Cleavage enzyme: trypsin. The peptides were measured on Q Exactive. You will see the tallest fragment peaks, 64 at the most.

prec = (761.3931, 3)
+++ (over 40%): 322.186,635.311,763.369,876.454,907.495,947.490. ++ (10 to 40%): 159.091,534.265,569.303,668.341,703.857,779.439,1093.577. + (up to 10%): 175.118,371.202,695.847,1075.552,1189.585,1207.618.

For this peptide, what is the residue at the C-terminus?
Arginine, R.

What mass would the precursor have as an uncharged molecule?
The m/z less the proton mass (1.00728), all multiplied by 3, is 2281.157 Da.

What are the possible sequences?
#1 VDRPTPLQWNQAIQTPDFR | firm

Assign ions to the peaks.
159.091: imm W; 175.118: y1; 322.186: y2; 371.202: b3; 534.265: y4; 569.303: b5; 635.311: y5; 668.341: b11²⁺; 703.857: b12²⁺; 763.369: y6; 779.439: b7; 876.454: y7; 907.495: b8; 947.490: y8; 1075.552: y9; 1093.577: b9; 1189.585: y10; 1207.618: b10

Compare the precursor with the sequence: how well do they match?
Theory gives m/z 761.3941; the error is then -1.3 ppm.

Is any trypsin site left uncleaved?
Zero.

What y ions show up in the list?
y1, y2, y4, y5, y6, y7, y8, y9 and y10.